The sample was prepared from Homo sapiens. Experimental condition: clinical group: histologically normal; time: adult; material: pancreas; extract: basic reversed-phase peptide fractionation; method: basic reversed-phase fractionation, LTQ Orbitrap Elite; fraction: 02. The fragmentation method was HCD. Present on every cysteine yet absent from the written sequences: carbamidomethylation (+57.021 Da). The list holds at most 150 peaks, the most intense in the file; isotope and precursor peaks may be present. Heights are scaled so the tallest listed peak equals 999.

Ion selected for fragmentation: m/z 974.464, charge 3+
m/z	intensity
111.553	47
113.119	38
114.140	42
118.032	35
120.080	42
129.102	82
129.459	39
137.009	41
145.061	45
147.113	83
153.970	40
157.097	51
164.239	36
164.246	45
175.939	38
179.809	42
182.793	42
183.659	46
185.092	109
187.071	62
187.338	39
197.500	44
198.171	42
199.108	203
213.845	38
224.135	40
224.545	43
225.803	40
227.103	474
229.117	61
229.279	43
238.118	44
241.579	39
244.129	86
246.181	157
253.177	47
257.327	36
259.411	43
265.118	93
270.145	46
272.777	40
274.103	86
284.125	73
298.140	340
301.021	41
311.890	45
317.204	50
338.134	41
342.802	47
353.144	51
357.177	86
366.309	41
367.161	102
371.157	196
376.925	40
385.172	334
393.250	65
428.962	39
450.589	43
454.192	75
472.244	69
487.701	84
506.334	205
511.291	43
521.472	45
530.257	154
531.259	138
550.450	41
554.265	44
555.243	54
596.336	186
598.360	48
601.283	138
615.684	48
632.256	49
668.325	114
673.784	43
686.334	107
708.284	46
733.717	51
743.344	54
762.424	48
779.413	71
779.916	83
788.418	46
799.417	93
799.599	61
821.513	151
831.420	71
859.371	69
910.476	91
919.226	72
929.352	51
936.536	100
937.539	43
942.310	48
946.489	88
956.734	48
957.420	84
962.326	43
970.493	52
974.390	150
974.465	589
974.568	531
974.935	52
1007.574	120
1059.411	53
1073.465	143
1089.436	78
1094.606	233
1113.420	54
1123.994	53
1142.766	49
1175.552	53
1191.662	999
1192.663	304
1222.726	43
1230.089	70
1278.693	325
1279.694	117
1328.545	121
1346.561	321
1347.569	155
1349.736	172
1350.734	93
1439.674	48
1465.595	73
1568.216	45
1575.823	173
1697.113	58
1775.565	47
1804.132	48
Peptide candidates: {"VEDKEEEDVSGEPEASPSADTTILFVK": "almost certain, 99%"}
Molecular formula: C125H197N29O51; Monoisotopic mass: 2920.3713 Da; Explained intensity: 59%; Bonds covered: 18 of 26; Source protein: Translocon-associated protein subunit alpha (SSR1, P43307); Protein's organism: Homo sapiens; Neutral mass: 2920.370 Da; Residues the ladder does not order: V1-E2, D3-K4, S10-E12, P13-E14, T21-I23
Peak assignments: 1191.66: y_11, 974.47: parent³⁺, 227.10: EP internal, 298.14: PEA internal, 385.17: PEAS internal, 1278.69: y_12, 1346.56: b_12, 1192.66: y_11 13C, 1094.61: y_10, 506.33: y_4, 199.11: EP-CO internal, 371.16: SGEP internal, 596.34: y_11²⁺, 1575.82: y_15, 1349.74: y_13, 246.18: y_2, 1347.57: b_12 13C, 821.51: y_7, 1073.47: b_9, 601.28: b_5, 1328.55: b_12-H2O, 1007.57: y_9, 1279.69: y_12 13C, 185.09: SP internal, 936.54: y_8, 1350.73: y_13 13C, 274.10: SGE internal, 244.13: DK internal, 487.70: b_8²⁺, 779.92: y_15-H2O²⁺ 13C, 147.11: y_1, 129.10: y_1-H2O, 284.13: GEP internal, 779.41: y_15-H2O²⁺, 859.37: b_7, 472.24: b_4, 393.25: y_3, 187.07: GE internal, 229.12: b_2, 157.10: SP-CO internal, 788.42: y_15²⁺, 145.06: SG internal, 673.78: b_12²⁺, 937.54: y_8 13C, 120.08: Imm-F